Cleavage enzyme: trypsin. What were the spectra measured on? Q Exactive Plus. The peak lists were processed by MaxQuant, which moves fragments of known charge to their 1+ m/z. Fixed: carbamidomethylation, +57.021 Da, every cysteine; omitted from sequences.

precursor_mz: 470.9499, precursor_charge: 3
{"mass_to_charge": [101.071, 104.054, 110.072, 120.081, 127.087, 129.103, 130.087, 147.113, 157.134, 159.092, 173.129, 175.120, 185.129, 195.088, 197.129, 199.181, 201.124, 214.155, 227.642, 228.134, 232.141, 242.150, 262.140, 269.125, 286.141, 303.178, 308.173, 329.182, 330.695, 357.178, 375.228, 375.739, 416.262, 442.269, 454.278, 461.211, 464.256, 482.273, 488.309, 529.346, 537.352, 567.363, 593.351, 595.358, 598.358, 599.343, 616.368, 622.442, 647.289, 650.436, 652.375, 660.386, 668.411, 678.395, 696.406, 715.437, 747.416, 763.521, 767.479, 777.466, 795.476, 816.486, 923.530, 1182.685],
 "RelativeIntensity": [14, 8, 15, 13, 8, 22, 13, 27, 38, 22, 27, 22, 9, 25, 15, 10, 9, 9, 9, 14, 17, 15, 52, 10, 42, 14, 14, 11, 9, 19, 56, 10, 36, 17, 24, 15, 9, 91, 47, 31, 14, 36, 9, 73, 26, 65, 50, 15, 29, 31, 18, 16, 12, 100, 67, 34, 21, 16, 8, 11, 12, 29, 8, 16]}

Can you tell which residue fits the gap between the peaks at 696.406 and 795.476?
Gap: 99.070 | Match: valine (V) | Residue mass: 99.068

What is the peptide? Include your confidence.
ERPVLTVQLLDK
Assignment confidence: almost certain
Other candidates: none in contention

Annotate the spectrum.
101.071 immonium Q | 129.103 y1-H2O+ | 130.087 y1-NH3+ | 147.113 y1+ | 173.129 int. TV-CO | 197.129 int. PV | 201.124 int. TV | 214.155 int. QL-CO | 228.134 int. VQ | 242.150 int. QL | 262.140 y2+ | 269.125 b2-NH3+ | 329.182 int. TVQ | 375.228 y3+ | 442.269 int. LTVQ | 454.278 a4+ | 482.273 b4+ | 488.309 y4+ | 567.363 a5+ | 595.358 b5+ | 598.358 y5-H2O+ | 599.343 y5-NH3+ | 616.368 y5+ | 668.411 a6+ | 678.395 b6-H2O+ | 696.406 b6+ | 715.437 y6+ | 767.479 a7+ | 777.466 b7-H2O+ | 795.476 b7+ | 816.486 y7+ | 923.530 b8+

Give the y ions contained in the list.
y1, y2, y3, y4, y5, y6 and y7.

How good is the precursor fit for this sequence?
The mass error is +2.6 ppm, as the calculated m/z is 470.9487.